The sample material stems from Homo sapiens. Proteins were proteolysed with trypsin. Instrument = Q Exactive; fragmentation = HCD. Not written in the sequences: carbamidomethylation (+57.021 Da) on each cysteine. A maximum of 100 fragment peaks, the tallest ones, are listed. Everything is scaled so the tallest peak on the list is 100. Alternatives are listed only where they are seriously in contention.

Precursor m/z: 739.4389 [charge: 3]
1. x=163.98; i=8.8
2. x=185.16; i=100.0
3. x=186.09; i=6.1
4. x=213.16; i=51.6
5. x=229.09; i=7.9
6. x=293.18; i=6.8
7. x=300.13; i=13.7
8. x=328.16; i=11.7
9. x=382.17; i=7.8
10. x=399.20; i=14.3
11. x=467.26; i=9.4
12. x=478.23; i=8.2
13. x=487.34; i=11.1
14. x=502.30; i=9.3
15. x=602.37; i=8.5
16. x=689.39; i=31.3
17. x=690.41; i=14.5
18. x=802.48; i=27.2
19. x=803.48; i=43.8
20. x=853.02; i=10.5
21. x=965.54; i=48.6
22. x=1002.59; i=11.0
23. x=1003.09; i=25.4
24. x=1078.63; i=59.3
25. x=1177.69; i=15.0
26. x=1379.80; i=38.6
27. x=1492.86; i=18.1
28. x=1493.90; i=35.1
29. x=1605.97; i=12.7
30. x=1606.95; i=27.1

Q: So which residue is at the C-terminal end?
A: Lysine, symbol K.

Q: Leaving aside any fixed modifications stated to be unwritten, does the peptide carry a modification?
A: No, there is none to report.

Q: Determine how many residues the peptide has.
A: Residues: 20.

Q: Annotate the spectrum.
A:
185.16,a2
186.09,AN internal
213.16,b2
229.09,NN internal
300.13,ANN internal
328.16,NNV internal
399.20,VANN internal
487.34,y4
602.37,y5
689.39,y6
690.41,y12^2
802.48,y7
803.48,y14^2
853.02,y15^2
965.54,y8
1002.59,y18^2
1003.09,y18^2 M+1
1078.63,y9
1177.69,y10
1379.80,y12
1492.86,y13
1605.97,y14

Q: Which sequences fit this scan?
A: LVANNVIITTVLYLSDALRK (confident, 99%)